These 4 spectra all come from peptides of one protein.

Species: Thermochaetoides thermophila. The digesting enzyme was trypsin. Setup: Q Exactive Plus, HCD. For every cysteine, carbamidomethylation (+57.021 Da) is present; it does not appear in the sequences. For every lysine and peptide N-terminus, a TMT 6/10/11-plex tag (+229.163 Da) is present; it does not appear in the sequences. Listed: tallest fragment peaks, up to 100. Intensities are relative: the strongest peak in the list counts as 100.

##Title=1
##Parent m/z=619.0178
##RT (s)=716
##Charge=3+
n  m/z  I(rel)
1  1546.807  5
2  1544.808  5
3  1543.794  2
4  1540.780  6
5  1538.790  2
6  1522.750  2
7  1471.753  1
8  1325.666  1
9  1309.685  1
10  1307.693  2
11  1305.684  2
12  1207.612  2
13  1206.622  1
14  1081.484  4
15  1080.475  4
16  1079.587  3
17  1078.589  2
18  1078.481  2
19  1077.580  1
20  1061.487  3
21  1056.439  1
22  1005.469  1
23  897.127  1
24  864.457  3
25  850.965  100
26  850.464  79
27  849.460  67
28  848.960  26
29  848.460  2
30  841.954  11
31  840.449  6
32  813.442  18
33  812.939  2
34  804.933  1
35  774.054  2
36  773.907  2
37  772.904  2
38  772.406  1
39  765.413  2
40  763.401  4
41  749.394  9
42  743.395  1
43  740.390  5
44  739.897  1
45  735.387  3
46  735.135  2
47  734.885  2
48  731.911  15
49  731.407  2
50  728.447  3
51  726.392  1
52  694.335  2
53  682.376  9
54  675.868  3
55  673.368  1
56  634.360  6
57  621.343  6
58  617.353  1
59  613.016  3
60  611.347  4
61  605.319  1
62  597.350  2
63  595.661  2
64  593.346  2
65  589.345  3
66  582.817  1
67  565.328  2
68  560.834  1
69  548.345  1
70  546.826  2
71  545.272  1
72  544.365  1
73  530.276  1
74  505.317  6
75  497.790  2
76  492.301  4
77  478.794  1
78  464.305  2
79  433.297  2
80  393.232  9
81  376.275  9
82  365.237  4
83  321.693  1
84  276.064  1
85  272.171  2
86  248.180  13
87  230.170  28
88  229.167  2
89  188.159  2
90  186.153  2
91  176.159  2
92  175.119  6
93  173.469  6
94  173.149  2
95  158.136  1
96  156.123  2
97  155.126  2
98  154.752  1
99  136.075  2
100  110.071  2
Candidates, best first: {"YVEGGKEEEK": "99%"}
Labelled peaks: 136.075 -> immonium Y, 230.170 -> intact tag, 365.237 -> a1, 376.275 -> y1, 393.232 -> b1, 464.305 -> a2, 492.301 -> b2, 505.317 -> y2, 546.826 -> b6²⁺, 560.834 -> y5²⁺, 589.345 -> y6²⁺, 593.346 -> a3, 611.347 -> b7²⁺, 613.016 -> prec-H2O³⁺, 621.343 -> b3, 634.360 -> y3, 673.368 -> y8-H2O²⁺, 675.868 -> b8²⁺, 682.376 -> y8²⁺, 731.911 -> y9²⁺, 735.387 -> b5, 740.390 -> b9²⁺, 763.401 -> y4

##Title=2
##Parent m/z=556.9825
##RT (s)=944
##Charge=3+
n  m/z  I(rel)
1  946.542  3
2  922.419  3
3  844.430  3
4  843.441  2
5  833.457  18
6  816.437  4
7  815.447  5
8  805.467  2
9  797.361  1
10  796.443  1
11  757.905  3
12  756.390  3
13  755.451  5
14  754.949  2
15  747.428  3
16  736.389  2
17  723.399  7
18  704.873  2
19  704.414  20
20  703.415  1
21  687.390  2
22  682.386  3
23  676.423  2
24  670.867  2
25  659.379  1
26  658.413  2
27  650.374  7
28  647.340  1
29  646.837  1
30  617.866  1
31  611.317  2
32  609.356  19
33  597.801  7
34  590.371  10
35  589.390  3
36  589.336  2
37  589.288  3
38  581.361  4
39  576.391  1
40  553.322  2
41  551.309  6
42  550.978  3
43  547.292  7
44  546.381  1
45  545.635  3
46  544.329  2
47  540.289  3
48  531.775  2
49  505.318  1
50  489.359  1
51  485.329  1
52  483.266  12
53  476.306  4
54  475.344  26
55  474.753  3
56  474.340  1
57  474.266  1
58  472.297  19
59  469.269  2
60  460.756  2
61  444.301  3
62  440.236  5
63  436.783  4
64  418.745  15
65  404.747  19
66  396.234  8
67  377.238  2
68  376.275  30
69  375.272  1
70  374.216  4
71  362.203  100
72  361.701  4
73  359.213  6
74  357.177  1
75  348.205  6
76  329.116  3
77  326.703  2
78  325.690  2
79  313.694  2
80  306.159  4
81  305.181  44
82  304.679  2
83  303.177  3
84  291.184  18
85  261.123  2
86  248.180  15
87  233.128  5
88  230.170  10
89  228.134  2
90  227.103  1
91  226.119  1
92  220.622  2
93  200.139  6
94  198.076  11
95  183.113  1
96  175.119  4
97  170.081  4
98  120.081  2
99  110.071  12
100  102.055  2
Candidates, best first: {"ELHNIENDVK": "99%"}
Labelled peaks: 102.055 -> immonium E, 110.071 -> immonium H, 200.139 -> NI-CO internal, 228.134 -> NI internal, 230.170 -> intact tag, 305.181 -> b3²⁺, 357.177 -> NIE internal, 359.213 -> b1, 362.203 -> b4²⁺, 376.275 -> y1, 418.745 -> b5²⁺, 444.301 -> a2, 472.297 -> b2, 474.266 -> b6-H2O²⁺, 474.753 -> b6-NH3²⁺, 475.344 -> y2, 483.266 -> b6²⁺, 531.775 -> b7-NH3²⁺, 540.289 -> b7²⁺, 550.978 -> prec-H2O³⁺, 551.309 -> prec-NH3³⁺, 581.361 -> a3, 589.288 -> b8-NH3²⁺, 590.371 -> y3, 597.801 -> b8²⁺, 609.356 -> b3, 647.340 -> b9²⁺, 687.390 -> y4-NH3, 704.414 -> y4, 723.399 -> b4, 815.447 -> y5-H2O, 816.437 -> y5-NH3, 833.457 -> y5, 946.542 -> y6

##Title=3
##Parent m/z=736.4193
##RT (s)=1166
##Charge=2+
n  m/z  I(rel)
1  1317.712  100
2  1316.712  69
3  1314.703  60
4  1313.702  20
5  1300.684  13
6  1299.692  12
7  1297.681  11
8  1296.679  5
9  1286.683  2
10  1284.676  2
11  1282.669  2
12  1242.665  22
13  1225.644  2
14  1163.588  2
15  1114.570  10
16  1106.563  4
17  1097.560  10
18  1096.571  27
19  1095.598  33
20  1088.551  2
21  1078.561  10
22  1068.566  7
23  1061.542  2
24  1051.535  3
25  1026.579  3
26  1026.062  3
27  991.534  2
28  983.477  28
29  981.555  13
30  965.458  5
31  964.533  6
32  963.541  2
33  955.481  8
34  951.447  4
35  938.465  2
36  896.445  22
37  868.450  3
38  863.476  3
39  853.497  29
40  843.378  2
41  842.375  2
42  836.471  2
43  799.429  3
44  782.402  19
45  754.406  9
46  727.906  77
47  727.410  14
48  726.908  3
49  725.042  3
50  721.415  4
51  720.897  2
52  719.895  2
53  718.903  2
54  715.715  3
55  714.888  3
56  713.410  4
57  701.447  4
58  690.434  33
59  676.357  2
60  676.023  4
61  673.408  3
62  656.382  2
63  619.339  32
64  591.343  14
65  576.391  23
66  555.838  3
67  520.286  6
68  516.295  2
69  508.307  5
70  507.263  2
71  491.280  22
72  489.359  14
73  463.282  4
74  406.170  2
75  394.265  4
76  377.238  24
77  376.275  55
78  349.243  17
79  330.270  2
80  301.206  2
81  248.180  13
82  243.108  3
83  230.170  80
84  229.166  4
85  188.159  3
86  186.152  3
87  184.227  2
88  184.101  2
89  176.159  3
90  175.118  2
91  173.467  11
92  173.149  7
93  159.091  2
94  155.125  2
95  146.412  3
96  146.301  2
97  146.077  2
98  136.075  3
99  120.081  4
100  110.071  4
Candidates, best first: {"FNQYNSIK": "99%"}
Labelled peaks: 120.081 -> immonium F, 136.075 -> immonium Y, 230.170 -> intact tag, 243.108 -> NQ internal, 349.243 -> a1, 376.275 -> y1, 377.238 -> b1, 406.170 -> NQY internal, 463.282 -> a2, 489.359 -> y2, 491.280 -> b2, 576.391 -> y3, 591.343 -> a3, 619.339 -> b3, 673.408 -> y4-NH3, 690.434 -> y4, 727.410 -> prec-H2O²⁺, 727.906 -> prec-NH3²⁺, 754.406 -> a4, 782.402 -> b4, 836.471 -> y5-NH3, 853.497 -> y5, 868.450 -> a5, 896.445 -> b5, 955.481 -> a6, 963.541 -> y6-H2O, 964.533 -> y6-NH3, 965.458 -> b6-H2O, 981.555 -> y6, 983.477 -> b6, 1068.566 -> a7, 1095.598 -> y7, 1096.571 -> b7

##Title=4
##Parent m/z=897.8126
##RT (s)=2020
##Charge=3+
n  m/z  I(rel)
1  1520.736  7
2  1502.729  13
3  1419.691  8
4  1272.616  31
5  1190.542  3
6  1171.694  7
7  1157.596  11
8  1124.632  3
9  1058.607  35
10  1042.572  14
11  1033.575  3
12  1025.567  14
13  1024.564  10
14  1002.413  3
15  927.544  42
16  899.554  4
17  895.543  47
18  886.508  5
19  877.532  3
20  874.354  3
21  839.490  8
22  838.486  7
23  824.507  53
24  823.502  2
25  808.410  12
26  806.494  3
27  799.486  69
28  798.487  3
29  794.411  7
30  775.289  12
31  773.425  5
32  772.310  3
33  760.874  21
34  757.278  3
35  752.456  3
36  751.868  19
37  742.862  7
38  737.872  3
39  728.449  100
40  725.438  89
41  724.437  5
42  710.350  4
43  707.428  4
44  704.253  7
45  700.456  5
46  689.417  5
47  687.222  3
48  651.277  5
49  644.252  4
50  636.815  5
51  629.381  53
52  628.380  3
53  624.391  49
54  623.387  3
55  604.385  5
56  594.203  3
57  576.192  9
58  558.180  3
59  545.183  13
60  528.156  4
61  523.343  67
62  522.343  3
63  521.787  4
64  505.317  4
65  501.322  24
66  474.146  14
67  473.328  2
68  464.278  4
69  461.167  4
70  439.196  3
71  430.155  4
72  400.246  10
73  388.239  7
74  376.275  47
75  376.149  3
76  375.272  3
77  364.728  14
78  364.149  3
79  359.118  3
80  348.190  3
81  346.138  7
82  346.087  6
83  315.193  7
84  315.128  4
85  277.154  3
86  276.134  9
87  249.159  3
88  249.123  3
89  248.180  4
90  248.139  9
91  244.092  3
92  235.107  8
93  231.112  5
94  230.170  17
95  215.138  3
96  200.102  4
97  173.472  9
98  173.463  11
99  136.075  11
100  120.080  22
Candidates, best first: {"SAIQVAQDDDFTLYAVTTFK": "99%"}
Labelled peaks: 120.080 -> immonium F, 136.075 -> immonium Y, 200.102 -> AQ internal, 215.138 -> TL internal, 230.170 -> intact tag, 231.112 -> FT-H2O internal, 235.107 -> YA internal, 244.092 -> QD internal, 249.123 -> FT internal, 249.159 -> LY-CO internal, 277.154 -> LY internal, 315.128 -> AQD internal, 346.087 -> DDD internal, 346.138 -> DFT-H2O internal, 348.190 -> LYA internal, 359.118 -> QDD internal, 364.149 -> DFT internal, 376.275 -> y1, 388.239 -> b2, 430.155 -> AQDD internal, 473.328 -> a3, 474.146 -> QDDD internal, 501.322 -> b3, 523.343 -> y2, 624.391 -> y3, 629.381 -> b4, 700.456 -> a5, 707.428 -> y4-H2O, 725.438 -> y4, 728.449 -> b5, 799.486 -> b6, 806.494 -> y5-H2O, 824.507 -> y5, 877.532 -> y6-H2O, 895.543 -> y6, 899.554 -> a7, 927.544 -> b7, 1024.564 -> b8-H2O, 1042.572 -> b8, 1058.607 -> y7, 1157.596 -> b9, 1171.694 -> y8, 1272.616 -> b10, 1419.691 -> b11, 1502.729 -> b12-H2O, 1520.736 -> b12

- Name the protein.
  V-type proton ATPase subunit C (CTHT_0059350, G0SEQ7, Chaetomium thermophilum).

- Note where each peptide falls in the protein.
  ELHNIENDVK (128-137), FNQYNSIK (140-147), SAIQVAQDDDFTLYAVTTFK (212-231), YVEGGKEEEK (253-262).

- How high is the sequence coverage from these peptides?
  They cover 48 of 384 residues (12%).